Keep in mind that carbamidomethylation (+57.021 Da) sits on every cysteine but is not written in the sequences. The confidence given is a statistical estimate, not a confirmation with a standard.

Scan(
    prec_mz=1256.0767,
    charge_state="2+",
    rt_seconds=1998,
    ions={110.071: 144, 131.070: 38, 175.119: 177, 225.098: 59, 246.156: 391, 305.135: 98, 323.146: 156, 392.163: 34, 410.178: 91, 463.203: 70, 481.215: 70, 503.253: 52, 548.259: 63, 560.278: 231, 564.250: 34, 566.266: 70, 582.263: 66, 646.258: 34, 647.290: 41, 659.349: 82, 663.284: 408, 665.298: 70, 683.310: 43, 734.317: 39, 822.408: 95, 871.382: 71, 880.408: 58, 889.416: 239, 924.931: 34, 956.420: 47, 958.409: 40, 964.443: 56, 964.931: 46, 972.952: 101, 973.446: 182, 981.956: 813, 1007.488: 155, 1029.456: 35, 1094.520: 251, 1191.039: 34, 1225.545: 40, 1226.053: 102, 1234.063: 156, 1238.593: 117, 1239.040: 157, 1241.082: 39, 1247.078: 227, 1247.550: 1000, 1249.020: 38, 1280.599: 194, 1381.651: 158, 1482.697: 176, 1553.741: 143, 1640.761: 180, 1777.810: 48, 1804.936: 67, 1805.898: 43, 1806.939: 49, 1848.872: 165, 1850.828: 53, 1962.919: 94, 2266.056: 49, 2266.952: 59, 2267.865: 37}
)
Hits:
1. NNYRN[+0.9840]AHSATTWSGQYVGGAEAR	75%
2. NNYR[+0.9840]NAHSATTWSGQYVGGAEAR	10%
3. other	15%
Localization is not certain.
Protein's organism: Streptomyces avidinii
Fragment assignments (top candidate): y1 at 175.119, y2 at 246.156, y5 at 503.253, y6 at 560.278, y7 at 659.349, y8 at 822.408, y10 at 1007.488, y11 at 1094.520, y12 at 1280.599, y13 at 1381.651, y14 at 1482.697, y15 at 1553.741, y16 at 1640.761, y17 at 1777.810, y17^2+ at 889.416, y18 at 1848.872, y18^2+ at 924.931, b3 at 392.163, b4 at 548.259, b5 at 663.284, b6 at 734.317, b7 at 871.382, b8 at 958.409, b9 at 1029.456, y17-H2O^2+ at 880.408, y19-H2O^2+ at 973.446, y21-NH3 at 2266.056, b5-NH3 at 646.258, prec-H2O^2+ at 1247.078, prec-NH3^2+ at 1247.550, int. HS at 225.098, Imm-H at 110.071

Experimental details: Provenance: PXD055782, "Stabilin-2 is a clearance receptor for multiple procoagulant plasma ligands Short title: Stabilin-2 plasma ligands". Sample origin: Homo sapiens. Sample conditions: material: cultured cells incubated with human plasma; treatment: human plasma and biotin (TurboID proximity labeling); extract: streptavidin pull-down of biotinylated proteins. The proteins had been digested by trypsin. Instrument and fragmentation method: Q Exactive, HCD.